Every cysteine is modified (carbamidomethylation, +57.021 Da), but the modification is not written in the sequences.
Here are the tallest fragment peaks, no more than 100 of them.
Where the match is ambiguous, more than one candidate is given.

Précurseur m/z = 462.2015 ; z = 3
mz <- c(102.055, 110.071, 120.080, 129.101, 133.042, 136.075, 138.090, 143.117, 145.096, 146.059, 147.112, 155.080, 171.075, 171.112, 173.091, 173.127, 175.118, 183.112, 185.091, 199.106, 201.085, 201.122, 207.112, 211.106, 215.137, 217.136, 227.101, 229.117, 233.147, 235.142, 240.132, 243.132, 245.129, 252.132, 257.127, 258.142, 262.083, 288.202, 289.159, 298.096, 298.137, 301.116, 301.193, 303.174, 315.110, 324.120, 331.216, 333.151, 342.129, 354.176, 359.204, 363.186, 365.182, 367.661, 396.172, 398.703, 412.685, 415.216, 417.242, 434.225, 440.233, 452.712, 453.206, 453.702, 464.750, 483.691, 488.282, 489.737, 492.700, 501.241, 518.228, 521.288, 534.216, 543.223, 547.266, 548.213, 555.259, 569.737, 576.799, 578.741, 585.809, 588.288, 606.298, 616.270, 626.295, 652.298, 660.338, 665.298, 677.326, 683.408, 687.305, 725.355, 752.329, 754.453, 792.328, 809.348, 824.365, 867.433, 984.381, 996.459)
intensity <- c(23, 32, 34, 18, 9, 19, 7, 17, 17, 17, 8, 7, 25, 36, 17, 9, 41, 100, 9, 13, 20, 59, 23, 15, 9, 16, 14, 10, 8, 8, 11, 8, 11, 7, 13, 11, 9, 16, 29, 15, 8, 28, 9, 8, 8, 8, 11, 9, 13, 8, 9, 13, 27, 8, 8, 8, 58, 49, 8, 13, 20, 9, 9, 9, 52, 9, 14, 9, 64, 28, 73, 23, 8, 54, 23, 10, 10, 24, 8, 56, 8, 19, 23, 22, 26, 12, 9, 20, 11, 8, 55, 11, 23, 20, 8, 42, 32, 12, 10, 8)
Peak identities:
102.055,a1
110.071,Imm-H
133.042,Imm-C(cam)
136.075,Imm-Y
175.118,y1
201.122,a2
211.106,b2-H2O
229.117,b2
412.685,y6²⁺
483.691,y7-H2O²⁺
492.700,y7²⁺
501.241,y3
534.216,y8-H2O²⁺
543.223,y8²⁺
569.737,y9-H2O²⁺
578.741,y9²⁺
616.270,y4
687.305,y5
824.365,y6
ID: EVATCHADYYR
Confidence in the match: firm, 99%
Mods: only the fixed ones
Calculated monoisotopic mass: 1383.5877 Da
Precursor error: -3.7 ppm
Intensity explained: 31%
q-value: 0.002
Neutral mass: 1383.583 Da
Order not fixed by the main ion series: E1-V2

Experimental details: Peptides were produced with trypsin as the protease. The spectra come from Q Exactive, and fragmentation was by HCD.